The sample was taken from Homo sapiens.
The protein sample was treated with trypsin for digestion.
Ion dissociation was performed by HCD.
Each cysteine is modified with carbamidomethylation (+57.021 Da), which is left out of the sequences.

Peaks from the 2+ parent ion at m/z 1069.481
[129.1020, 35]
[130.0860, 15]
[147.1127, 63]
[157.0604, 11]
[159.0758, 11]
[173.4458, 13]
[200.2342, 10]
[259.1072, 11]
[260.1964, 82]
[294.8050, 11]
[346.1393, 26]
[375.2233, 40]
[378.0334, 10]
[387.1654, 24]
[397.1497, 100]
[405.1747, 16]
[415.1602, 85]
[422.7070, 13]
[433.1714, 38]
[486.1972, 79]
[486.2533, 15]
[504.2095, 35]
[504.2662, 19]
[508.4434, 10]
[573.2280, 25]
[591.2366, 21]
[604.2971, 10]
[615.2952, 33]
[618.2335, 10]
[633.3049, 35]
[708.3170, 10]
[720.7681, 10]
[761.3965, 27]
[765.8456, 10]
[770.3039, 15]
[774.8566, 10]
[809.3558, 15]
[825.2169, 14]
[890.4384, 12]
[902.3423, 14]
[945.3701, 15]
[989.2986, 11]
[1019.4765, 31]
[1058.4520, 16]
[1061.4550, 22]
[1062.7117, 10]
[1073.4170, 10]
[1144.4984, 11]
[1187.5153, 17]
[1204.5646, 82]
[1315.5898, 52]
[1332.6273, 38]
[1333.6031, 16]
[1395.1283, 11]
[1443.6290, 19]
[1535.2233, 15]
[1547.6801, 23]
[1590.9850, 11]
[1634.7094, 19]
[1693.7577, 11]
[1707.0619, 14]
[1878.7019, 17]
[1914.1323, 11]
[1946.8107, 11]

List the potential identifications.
{"[-17.0265]-QFSSASSQQGQEEKEEDLK": "high, 99%"}

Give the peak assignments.
* 147.1127 = y1
* 260.1964 = y2
* 375.2233 = y3
* 504.2662 = y4
* 633.3049 = y5
* 761.3965 = y6
* 890.4384 = y7
* 1019.4765 = y8
* 1204.5646 = y10
* 1332.6273 = y11
* 259.1072 = b2
* 346.1393 = b3
* 433.1714 = b4
* 504.2095 = b5
* 591.2366 = b6
* 129.1020 = y1-H2O
* 130.0860 = y1-NH3
* 486.2533 = y4-H2O
* 615.2952 = y5-H2O
* 1315.5898 = y11-NH3
* 765.8456 = y13-NH3 2+
* 809.3558 = y14-NH3 2+
* 415.1602 = b4-H2O
* 486.1972 = b5-H2O
* 573.2280 = b6-H2O
* 405.1747 = a4
* 159.0758 = internal SA